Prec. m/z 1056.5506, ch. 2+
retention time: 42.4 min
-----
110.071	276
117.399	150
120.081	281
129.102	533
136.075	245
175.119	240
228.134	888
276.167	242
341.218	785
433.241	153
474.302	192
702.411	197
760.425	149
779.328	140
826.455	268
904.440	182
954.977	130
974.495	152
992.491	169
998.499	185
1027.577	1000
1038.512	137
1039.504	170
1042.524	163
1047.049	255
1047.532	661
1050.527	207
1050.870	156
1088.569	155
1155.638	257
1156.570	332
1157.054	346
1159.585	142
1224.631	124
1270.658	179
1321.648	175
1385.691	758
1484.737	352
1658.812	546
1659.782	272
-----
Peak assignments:
- y1 +R, 175.119
- y4 +SVL, 474.302
- y6 +LD, 702.411
- y9 +PEV, 1027.577
- y10 +Q, 1155.638
- y11 +D, 1270.658
- y12 +D, 1385.691
- y14 +C[Propionamide]V, 1658.812
- b2 +IN, 228.134
- b3 +I, 341.218
Match: INIIC[Propionamide]VDDQPEVLDSVLR - favoured, 75%
Observed mass: 2111.087 Da

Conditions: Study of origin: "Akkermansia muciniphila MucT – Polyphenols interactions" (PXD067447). Sample organism: Akkermansia muciniphila ATCC BAA-835. Digested with trypsin. Mass spectrometer Orbitrap Exploris 480, fragmentation HCD.